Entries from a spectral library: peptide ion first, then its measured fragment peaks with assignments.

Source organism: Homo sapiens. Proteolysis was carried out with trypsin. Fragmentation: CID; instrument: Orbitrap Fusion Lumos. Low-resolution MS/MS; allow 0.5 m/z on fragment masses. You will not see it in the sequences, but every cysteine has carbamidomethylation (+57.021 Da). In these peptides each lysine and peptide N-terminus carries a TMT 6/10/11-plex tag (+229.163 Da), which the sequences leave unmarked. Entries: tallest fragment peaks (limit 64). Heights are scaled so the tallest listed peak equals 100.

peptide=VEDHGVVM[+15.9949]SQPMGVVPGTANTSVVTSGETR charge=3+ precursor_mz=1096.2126
483.4	3	b7^2
484.3	2	?
500.3	3	?
573.4	4	b3
647.6	3	?
650.4	6	y6
655.7	6	?
664.6	9	b10^2
710.4	4	b4
730.2	4	?
739.1	24	y15^2
749.5	7	?
778.6	9	b12^2
788.7	5	y16^2
807.2	15	b13^2
842.8	12	?
847.7	3	?
848.6	3	?
856.8	58	b14^2
866.6	4	?
874.3	10	?
892.2	4	?
897.3	6	?
906.3	100	b15^2
907.4	4	?
935.6	3	y9
965.7	6	b7
966.6	3	b7 13C
980.8	8	y20^2
988.9	13	?
1033.9	2	?
1036.6	3	y10
1069.3	4	b19^2
1075.4	4	?
1150.6	4	y11
1151.7	3	y11 13C
1221.7	4	y12
1261.0	3	?
1270.1	5	?
1293.8	3	?
1309.7	3	b10-H2O
1310.9	3	?
1311.7	11	?
1312.7	8	?
1319.6	8	?
1327.7	11	b10
1328.7	7	b10 13C
1379.8	3	y14
1458.8	3	y15-H2O
1459.8	5	y15-NH3
1476.8	86	y15
1477.8	73	y15 13C
1478.8	4	?
1506.8	3	?
1575.9	14	y16
1576.8	12	y16 13C
1711.9	3	b14
1712.9	3	b14 13C
1733.0	3	?
1810.9	12	b15
1811.9	13	b15 13C
1960.0	3	y20
1961.0	5	?
1977.0	2	?
Certainty: highly likely
Next best: VEDHGVVMSQPM[+15.9949]GVVPGTANTSVVTSGETR - less likely

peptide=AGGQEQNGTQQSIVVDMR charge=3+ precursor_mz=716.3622
306.2	28	y2
421.2	44	y3
422.3	15	y3 13C
486.4	10	?
489.3	9	?
490.4	7	?
505.4	6	?
514.5	6	?
520.3	33	y4
521.3	12	y4 13C
528.3	14	?
537.1	16	b9^2
592.1	18	?
601.1	7	b10^2
609.0	8	?
617.6	10	y11^2
619.4	85	y5
620.4	38	y5 13C
626.6	7	?
656.2	19	?
657.0	12	?
665.2	36	b11^2
672.4	9	b5
673.5	6	?
674.7	10	y12^2
685.0	15	?
689.6	17	?
690.7	12	?
694.8	9	?
695.5	100	?
699.1	33	?
700.1	43	?
701.1	8	?
705.0	96	?
708.1	30	?
708.9	9	?
732.5	15	y6
733.5	14	?
742.5	8	?
747.4	24	?
751.2	10	?
756.3	85	?
765.4	20	?
800.5	14	b6
801.4	8	?
805.8	12	?
806.4	9	?
814.3	12	b14^2
815.0	56	?
819.5	21	y7
820.5	17	?
855.6	15	?
864.0	12	b15^2
864.6	54	?
913.1	15	?
914.5	11	b7
922.0	21	?
947.6	12	y8
948.6	10	?
987.5	11	b17^2
1072.6	8	b9
1073.6	7	?
1075.6	11	y9
1201.6	6	?
Certainty: almost certain

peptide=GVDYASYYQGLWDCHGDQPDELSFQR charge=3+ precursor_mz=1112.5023
501.3	45	b3
537.4	22	y4
650.4	26	y5
667.5	22	b10^2
715.2	13	?
735.5	17	b5
771.3	12	?
779.5	65	y6
780.5	21	y6 13C
795.1	40	y13^2
817.3	12	?
822.5	17	b6
852.6	11	y14^2
945.8	22	?
967.5	14	b7-H2O
977.8	16	?
985.5	28	b7
986.5	14	b7 13C
991.6	100	y8
992.6	40	y8 13C
1009.4	14	?
1022.8	12	b15^2
1023.6	17	?
1030.8	26	y17^2
1051.9	28	b16^2
1076.5	14	?
1086.3	12	?
1101.4	13	?
1102.6	23	y9-NH3
1119.6	27	y9
1120.5	21	y9 13C
1148.6	21	b8
1149.6	15	b8 13C
1173.4	96	b18^2
1176.5	13	y19^2
1234.7	14	y10
1276.7	40	b9
1277.7	16	b9 13C
1279.0	20	b20^2
1279.6	60	?
1291.6	74	y11
1292.7	49	y11 13C
1333.8	22	b10
1334.8	15	b10 13C
1344.1	33	b21^2
1400.6	32	?
1418.1	12	y23^2
1418.8	69	?
1428.7	19	y12
1429.8	13	?
1435.0	13	?
1446.8	42	b11
1447.8	34	b11 13C
1581.7	26	b25^2
1588.8	12	y13
1589.8	23	?
1632.8	13	b12
1633.8	16	b12 13C
1703.8	20	y14
1704.8	14	y14 13C
1747.9	42	b13
1748.9	47	b13 13C
1890.8	13	?
1908.9	12	?
Certainty: almost certain

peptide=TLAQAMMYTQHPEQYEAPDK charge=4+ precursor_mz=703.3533
293.2	3	?
294.9	53	y3^2
295.7	3	?
330.2	9	y4^2
330.8	5	?
357.9	4	?
364.1	5	?
376.3	12	y1
377.3	3	y1 13C
395.1	2	?
423.5	7	?
489.1	7	?
489.8	3	?
491.3	11	y2
492.3	5	y2 13C
544.5	6	?
545.4	3	?
553.8	43	?
570.5	10	b8^2 or y3-H2O
571.4	3	?
588.4	94	y3
589.4	46	y3 13C
590.4	8	?
621.1	10	b9^2
655.1	13	?
659.4	11	y4
660.4	7	?
666.2	3	?
669.4	4	?
675.6	37	?
677.2	3	?
686.0	2	?
695.0	3	?
709.4	3	?
712.7	10	?
714.5	5	b5
715.5	3	b5 13C
718.7	70	?
731.6	2	?
736.4	10	?
742.3	100	?
753.7	10	b11^2
754.5	6	?
757.1	4	?
784.3	3	?
830.2	14	?
845.5	3	b6
846.5	4	?
866.8	6	?
867.6	7	?
918.2	3	y13^2
922.7	3	?
930.9	27	b14^2
931.6	36	?
938.2	4	?
976.7	5	b7
977.7	4	?
1012.9	15	?
1013.7	4	?
1077.0	13	b16^2
1077.7	29	?
1112.5	37	b17^2
1113.2	78	?
1135.0	3	?
Certainty: almost certain

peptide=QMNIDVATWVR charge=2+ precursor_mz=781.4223
230.3	3	?
330.3	4	a1
358.3	17	b1
376.3	4	?
443.2	5	y3-NH3
447.3	2	?
460.3	2	y3
461.3	2	a2
465.8	3	?
489.3	9	b2
542.9	3	?
544.4	2	y4-NH3
560.7	2	?
561.4	4	y4
603.4	14	b3
632.4	6	y5
635.9	7	?
681.8	2	?
687.4	2	?
688.5	4	a4
714.5	2	y6-NH3
716.5	12	b4
717.5	2	b4 13C
731.5	96	y6
732.4	4	y6 13C
748.6	2	?
750.6	3	?
756.6	6	?
757.5	3	?
759.7	22	?
760.5	6	?
761.8	2	?
763.4	5	?
765.3	2	?
772.8	30	precursor-H2O^2
814.5	2	b5-NH3
829.5	2	y7-NH3
830.6	3	?
831.5	100	b5
846.5	11	y7
930.5	12	b6
959.6	8	y8
1001.6	14	b7
1002.5	2	b7 13C
1056.6	4	y9-NH3
1058.7	4	?
1073.7	16	y9
1084.7	12	b8-H2O
1102.7	14	b8
1115.6	3	?
1186.6	5	y10-H2O
1204.7	32	y10
1205.7	2	y10 13C
1270.7	6	b9-H2O
1288.7	3	b9
1315.7	2	?
1332.8	6	?
1386.8	2	?
1387.8	13	b10
1403.8	14	?
1404.8	15	?
1405.8	9	?
1406.8	12	?
1407.8	9	?
Certainty: almost certain